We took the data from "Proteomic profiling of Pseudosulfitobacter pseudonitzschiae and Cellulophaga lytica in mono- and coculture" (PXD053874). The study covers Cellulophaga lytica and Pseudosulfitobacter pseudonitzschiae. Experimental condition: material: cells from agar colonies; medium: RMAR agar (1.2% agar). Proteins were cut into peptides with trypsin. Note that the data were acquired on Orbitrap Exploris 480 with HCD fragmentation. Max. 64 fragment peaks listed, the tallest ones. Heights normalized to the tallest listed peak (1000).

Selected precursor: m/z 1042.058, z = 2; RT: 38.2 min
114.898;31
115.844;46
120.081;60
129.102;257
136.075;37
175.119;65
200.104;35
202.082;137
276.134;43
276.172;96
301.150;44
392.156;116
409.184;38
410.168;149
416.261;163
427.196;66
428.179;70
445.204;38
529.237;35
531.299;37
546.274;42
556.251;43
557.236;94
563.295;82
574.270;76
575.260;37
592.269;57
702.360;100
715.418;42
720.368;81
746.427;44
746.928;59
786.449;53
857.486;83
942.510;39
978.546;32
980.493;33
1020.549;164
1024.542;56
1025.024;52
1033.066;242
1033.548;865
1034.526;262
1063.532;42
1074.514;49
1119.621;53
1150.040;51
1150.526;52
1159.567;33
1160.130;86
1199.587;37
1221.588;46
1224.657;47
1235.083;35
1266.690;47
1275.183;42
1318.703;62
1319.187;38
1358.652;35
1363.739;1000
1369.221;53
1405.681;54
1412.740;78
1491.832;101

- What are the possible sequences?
  - QAGSTFKPFVYAAAIDQLR, firm

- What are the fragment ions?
  m/z 120.081: imm. F
m/z 136.075: imm. Y
m/z 175.119: y1+
m/z 200.104: b2+
m/z 276.172: int FK
m/z 416.261: y3+
m/z 427.196: b5-H2O+
m/z 428.179: b5-NH3+
m/z 445.204: b5+
m/z 574.270: b6-H2O+
m/z 592.269: b6+
m/z 702.360: b7-H2O+
m/z 715.418: y6+
m/z 720.368: b7+
m/z 746.427: y13++
m/z 746.928: y13++ isotope
m/z 786.449: y7+
m/z 857.486: y8+
m/z 942.510: y17++
m/z 1020.549: y9+
m/z 1033.548: precursor-NH3++
m/z 1119.621: y10+
m/z 1266.690: y11+
m/z 1363.739: y12+
m/z 1491.832: y13+

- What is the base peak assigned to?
  That peak, m/z 1363.739, is y12+: the last 12 residues (PFVYAAAIDQLR), charge 1+.

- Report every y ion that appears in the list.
  y1, y3, y6, y7, y8, y9, y10, y11, y12, y13 and y17.

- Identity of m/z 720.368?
  Ion: b7+. m/z: 720.368. Corresponds to the first 7 residues (QAGSTFK), charge 1+.